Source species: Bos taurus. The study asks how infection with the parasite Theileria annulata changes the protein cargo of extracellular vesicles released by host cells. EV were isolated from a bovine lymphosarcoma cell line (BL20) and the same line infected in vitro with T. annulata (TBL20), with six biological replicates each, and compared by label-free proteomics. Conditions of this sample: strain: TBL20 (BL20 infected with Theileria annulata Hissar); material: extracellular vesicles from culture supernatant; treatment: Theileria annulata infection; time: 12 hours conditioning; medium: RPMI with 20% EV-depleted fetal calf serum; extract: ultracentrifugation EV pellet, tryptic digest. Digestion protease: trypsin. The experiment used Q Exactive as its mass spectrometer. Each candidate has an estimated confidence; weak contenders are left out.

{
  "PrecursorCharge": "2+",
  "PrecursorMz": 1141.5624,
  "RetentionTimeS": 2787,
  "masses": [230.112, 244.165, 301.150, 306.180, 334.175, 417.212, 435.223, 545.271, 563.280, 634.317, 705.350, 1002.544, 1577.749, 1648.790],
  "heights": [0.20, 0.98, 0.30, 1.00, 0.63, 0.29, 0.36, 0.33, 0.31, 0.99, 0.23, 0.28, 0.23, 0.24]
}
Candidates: {"(+57.02)-IYTQAASSDSAQGSDVSLTVPK": "tentative"}
Neutral mass: 2281.110 Da
Peak identities: 230.112 int TQ, 244.165 y2, 301.150 int TQA, 306.180 a2, 334.175 b2, 417.212 b3-H2O, 435.223 b3, 545.271 b4-H2O, 563.280 b4, 634.317 b5, 705.350 b6, 1002.544 y10, 1577.749 y16, 1648.790 y17